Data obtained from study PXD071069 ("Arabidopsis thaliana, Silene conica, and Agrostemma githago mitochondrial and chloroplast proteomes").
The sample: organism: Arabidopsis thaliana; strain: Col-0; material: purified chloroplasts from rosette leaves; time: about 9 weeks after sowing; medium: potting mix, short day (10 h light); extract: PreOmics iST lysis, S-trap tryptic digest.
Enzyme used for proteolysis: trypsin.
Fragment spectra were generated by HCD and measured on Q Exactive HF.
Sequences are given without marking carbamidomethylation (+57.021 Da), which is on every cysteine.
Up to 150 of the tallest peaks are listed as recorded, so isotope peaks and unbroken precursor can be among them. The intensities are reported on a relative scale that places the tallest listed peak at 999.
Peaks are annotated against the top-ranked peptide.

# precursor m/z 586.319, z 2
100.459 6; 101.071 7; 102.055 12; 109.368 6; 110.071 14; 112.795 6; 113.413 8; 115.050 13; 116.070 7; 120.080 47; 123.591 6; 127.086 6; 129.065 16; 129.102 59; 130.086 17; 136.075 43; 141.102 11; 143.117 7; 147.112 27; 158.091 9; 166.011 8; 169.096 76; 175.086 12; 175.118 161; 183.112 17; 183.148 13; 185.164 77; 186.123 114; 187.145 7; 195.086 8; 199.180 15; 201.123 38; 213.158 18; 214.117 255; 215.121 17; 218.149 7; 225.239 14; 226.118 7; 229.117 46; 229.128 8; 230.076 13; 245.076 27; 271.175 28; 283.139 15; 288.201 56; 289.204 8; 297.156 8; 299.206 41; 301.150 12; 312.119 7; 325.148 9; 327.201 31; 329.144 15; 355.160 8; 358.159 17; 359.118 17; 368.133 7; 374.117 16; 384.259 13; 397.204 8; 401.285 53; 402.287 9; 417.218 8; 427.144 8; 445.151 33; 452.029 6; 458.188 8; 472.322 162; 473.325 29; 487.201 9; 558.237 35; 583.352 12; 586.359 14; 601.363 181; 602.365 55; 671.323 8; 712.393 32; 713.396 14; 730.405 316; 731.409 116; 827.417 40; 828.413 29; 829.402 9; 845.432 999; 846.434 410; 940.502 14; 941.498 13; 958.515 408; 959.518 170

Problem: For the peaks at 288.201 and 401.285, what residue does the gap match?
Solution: Difference 113.084, in line with leucine or isoleucine (L/I) (residue mass 113.084).

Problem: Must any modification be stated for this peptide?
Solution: No, there is none to report.

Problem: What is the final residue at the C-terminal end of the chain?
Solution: The residue is arginine (R).

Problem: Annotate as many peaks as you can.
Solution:
y1 +R 175.118
y2 +L 288.201
y3 +L 401.285
y4 +A 472.322
y5 +E 601.363
y6 +E 730.405
y7 +D 845.432
y8 +I 958.515
b2 +GG 115.050
b3 +V 214.117
b4 +I 327.201
y1-NH3 158.091
y2-NH3 271.175
y3-NH3 384.259
y5-H2O 583.352
y6-H2O 712.393
y7-H2O 827.417
y8-H2O 940.502
a3 186.123
a4 299.206
int(VI-CO) 185.164
int(ID-CO) 201.123
int(VI) 213.158
int(ID) 229.117
int(DE) 245.076
int(IDE) 358.159
int(DEE) 374.117
int(DEEA) 445.151
int(IDEE) 487.201
imm. E 102.055
b3 M+1 215.121
y2 M+1 289.204
y3 M+1 402.287
y4 M+1 473.325
y5 M+1 602.365
y6-H2O M+1 713.396
y6 M+1 731.409
y7-H2O M+1 828.413
y7 M+1 846.434
y8-H2O M+1 941.498
y8 M+1 959.518

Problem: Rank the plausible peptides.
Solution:
1. GGVIDEEALLR (99%)

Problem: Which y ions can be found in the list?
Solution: y1, y2, y3, y4, y5, y6, y7 and y8.